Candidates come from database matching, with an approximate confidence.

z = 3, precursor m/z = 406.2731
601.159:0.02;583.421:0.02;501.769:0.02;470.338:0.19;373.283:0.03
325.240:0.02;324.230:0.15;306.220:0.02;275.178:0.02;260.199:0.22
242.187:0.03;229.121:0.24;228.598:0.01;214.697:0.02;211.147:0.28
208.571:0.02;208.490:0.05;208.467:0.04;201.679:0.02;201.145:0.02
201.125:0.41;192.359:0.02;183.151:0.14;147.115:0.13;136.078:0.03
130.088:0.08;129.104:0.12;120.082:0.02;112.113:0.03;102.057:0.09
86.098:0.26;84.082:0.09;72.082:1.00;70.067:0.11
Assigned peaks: -
Candidate peptides: no reliable match
Precursor neutral mass: 1215.797 Da

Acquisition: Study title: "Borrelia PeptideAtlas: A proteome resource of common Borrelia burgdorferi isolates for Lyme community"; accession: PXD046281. The sample under study is from Borreliella burgdorferi. The sample: strain: B31; time: stationary phase; method: Q Exactive.